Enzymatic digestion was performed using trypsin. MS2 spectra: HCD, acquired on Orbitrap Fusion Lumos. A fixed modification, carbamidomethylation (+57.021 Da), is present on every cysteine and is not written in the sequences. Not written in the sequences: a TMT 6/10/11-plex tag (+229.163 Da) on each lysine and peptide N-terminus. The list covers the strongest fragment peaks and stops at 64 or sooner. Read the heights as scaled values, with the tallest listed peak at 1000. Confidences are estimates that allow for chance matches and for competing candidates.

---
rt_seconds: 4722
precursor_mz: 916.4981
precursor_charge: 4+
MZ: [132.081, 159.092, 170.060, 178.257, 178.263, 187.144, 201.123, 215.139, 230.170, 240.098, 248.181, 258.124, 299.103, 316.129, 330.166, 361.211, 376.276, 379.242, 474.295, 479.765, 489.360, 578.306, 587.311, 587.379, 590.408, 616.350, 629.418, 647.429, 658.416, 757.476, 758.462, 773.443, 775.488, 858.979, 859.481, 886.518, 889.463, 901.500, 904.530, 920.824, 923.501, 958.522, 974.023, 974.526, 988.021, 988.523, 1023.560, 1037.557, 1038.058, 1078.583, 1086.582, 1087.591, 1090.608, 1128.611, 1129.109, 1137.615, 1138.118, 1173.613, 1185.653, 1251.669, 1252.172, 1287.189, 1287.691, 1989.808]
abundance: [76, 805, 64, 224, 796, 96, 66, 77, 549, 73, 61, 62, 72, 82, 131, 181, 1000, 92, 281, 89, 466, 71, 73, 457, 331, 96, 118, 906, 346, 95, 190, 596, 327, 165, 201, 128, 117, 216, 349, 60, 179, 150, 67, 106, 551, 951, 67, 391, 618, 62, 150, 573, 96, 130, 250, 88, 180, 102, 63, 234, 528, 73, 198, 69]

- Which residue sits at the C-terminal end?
  That is lysine (K).

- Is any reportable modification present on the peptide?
  No, nothing to report.

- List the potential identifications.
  {"MLLADQGQSWKEEVVTLDAWEQGTLK": "99%"}

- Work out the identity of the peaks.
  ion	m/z
imm. W	159.092
internal TL-CO	187.144
internal VT	201.123
internal TL	215.139
whole tag	230.170
internal AW	258.124
internal WE	316.129
internal TLD	330.166
b1	361.211
y1	376.276
y5-H2O²⁺	379.242
b2	474.295
y2	489.360
b3	587.379
y3	590.408
internal KEE	616.350
y4-H2O	629.418
y4	647.429
b4	658.416
y5-H2O	757.476
y5-NH3	758.462
b5	773.443
y5	775.488
b11²⁺	858.979
b11²⁺ 13C	859.481
y6-H2O	886.518
b6	901.500
y6	904.530
b12²⁺	923.501
b7	958.522
y15²⁺	974.023
y15²⁺ 13C	974.526
b13²⁺	988.021
b13²⁺ 13C	988.523
b14²⁺	1037.557
b14²⁺ 13C	1038.058
b15-NH3²⁺	1078.583
b8	1086.582
y7	1090.608
b16-H2O²⁺	1128.611
b16-NH3²⁺	1129.109
b16²⁺	1137.615
b16²⁺ 13C	1138.118
b9	1173.613
b17-NH3²⁺	1185.653
b18²⁺	1251.669
b18²⁺ 13C	1252.172
b19²⁺	1287.189
b19²⁺ 13C	1287.691

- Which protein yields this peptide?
  Glutathione S-transferase (A0A8C2QI34), residues 35 to 60; the same sequence is also encoded elsewhere (other genes: 2).

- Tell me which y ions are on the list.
  y1, y2, y3, y4, y5, y6, y7 and y15.

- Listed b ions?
  b1, b2, b3, b4, b5, b6, b7, b8, b9, b11, b12, b13, b14, b16, b18 and b19.

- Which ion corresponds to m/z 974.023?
  At m/z 974.023 the ion is y15²⁺, which denotes the last 15 residues (EEVVTLDAWEQGTLK), charge 2+.